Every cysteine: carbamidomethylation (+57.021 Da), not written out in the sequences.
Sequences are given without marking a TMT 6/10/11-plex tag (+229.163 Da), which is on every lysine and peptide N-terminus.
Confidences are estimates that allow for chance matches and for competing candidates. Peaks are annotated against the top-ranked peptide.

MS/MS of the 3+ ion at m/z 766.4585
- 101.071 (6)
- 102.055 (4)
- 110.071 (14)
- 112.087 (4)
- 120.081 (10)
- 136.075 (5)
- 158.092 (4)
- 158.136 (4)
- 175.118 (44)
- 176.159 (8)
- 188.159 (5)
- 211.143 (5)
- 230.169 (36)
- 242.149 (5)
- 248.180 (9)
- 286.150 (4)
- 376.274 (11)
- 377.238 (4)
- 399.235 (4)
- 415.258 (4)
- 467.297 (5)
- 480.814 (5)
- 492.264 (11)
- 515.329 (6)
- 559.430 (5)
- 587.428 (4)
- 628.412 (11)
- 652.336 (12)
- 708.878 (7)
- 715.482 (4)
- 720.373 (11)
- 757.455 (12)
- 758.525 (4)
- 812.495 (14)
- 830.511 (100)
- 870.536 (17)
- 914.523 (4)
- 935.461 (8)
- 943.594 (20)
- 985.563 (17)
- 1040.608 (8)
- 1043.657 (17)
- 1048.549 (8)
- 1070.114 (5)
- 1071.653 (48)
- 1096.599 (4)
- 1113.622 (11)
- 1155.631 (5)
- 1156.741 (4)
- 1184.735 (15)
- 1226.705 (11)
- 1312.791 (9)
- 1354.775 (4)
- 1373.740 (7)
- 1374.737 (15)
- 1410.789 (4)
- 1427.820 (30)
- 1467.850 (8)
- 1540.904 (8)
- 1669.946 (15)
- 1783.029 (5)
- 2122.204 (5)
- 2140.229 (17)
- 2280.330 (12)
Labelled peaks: Imm-Q 101.071; Imm-E 102.055; Imm-R-NH3 112.087; y1-NH3 158.092; y1 175.118; tag ion 230.169; int(IQ) 242.149; y2-NH3 286.150; y3-NH3 399.235; y4 515.329; a1 559.430; b1 587.428; y5 628.412; b2 715.482; y6 757.455; b3-H2O 812.495; b3 830.511; y7 870.536; b4 943.594; y8 985.563; a5 1043.657; b5 1071.653; y9-NH3 1096.599; y9 1113.622; a6 1156.741; b6 1184.735; y10 1226.705; b7 1312.791; y11 1354.775; b8-NH3 1410.789; b8 1427.820; y12 1467.850; b9 1540.904; b10 1669.946; b11 1783.029
Likeliest peptide: KQDIQLQDIELVLQR
Match confidence: high
Modifications: only the fixed ones
Bonds covered: 12 of 14
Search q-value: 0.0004
Protein: Uncharacterized protein (NEMVEDRAFT_v1g242875, A7S4W6)
Position in protein: 21-35

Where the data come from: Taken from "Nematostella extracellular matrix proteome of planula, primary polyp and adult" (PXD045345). This sample is of Nematostella vectensis origin. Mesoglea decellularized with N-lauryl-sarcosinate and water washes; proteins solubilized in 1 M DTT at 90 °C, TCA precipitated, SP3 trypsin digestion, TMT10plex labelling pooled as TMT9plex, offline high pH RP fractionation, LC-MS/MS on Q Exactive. Sample conditions: material: decellularized mesoglea (extracellular matrix). Protein cleavage by trypsin. The mass spectrometer was Q Exactive.